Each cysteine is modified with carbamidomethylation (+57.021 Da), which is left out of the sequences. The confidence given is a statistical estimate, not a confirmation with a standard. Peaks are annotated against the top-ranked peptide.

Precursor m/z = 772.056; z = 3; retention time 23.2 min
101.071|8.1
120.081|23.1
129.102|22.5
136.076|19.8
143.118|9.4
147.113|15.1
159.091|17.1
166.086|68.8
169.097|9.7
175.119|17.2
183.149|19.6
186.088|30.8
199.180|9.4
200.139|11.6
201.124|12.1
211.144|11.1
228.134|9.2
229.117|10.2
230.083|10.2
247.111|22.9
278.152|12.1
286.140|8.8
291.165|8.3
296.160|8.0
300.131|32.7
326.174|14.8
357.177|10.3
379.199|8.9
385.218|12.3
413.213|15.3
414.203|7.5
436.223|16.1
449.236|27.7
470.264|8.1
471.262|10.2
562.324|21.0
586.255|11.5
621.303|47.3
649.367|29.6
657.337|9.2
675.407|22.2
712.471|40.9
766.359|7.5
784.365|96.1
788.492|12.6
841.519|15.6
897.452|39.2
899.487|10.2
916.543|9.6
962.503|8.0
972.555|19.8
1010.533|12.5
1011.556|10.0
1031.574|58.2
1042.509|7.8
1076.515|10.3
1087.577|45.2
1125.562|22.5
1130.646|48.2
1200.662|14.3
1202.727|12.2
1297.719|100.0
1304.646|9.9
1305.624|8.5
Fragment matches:
immonium Q	101.071
immonium F	120.081
y1-H2O+	129.102
immonium Y	136.076
y1+	147.113
immonium W	159.091
int(GAG)	186.088
y2+	278.152
int(GLD)	286.140
int(AGLD)	357.177
y3+	379.199
y4+	436.223
y8++	449.236
b4+	471.262
y6+	621.303
b5+	657.337
y7-H2O+	766.359
y7+	784.365
y8+	897.452
y9+	1010.533
y19-NH3++	1042.509
b10+	1076.515
y10+	1125.562
Peptide: VNKEWSFGAGLDLIYGQGTMK
Certainty: 99%
Modifications: none; Chemical formula: C105H160N26O31S; Theoretical neutral mass: 2313.1464 Da; Explained intensity: 37%; Bond coverage: 12 of 20; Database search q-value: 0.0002; Organism: Vibrio cholerae; Residues whose order the peaks leave open: V1-E4, S6-G10, G16-Q17

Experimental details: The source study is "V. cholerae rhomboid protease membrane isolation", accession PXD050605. Species of origin: Vibrio cholerae O1 biovar El Tor str. N16961. Cells lysed by French Press, membranes pelleted by ultracentrifugation, SDS-PAGE gel cut into 10 bands, in-gel trypsin digestion, nanoLC-MS/MS on Orbitrap Fusion Lumos, data-dependent acquisition. Enzymatic digestion was performed using trypsin. Instrument used: Orbitrap Fusion Lumos.